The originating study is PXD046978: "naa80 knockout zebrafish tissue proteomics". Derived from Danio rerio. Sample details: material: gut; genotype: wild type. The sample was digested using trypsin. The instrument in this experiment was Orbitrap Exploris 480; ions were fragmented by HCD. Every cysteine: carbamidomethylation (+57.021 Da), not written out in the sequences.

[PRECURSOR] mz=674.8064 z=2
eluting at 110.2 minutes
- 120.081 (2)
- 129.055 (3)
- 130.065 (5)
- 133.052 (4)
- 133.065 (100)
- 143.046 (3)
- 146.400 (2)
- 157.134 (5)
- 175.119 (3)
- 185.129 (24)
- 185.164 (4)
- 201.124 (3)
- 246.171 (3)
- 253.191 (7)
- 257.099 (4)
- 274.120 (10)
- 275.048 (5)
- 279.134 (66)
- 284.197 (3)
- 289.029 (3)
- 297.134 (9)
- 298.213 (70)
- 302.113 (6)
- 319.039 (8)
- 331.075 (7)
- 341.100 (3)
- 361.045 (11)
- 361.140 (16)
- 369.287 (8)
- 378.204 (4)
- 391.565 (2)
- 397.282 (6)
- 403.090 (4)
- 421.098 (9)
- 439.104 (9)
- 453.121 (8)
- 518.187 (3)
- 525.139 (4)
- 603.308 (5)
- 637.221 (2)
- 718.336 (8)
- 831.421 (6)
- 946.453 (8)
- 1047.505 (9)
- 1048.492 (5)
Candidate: DWTDIDLEADR (confidence 90%)
Precursor error: +2.9 ppm | Cleavages seen: 6 of 10 | Observed mass: 1347.598 Da
Ion assignments: 175.12 (y1+) | 603.31 (y5+) | 718.34 (y6+) | 831.42 (y7+) | 946.45 (y8+) | 1047.51 (y9+) | 302.11 (b2+) | 518.19 (b4+) | 274.12 (a2+)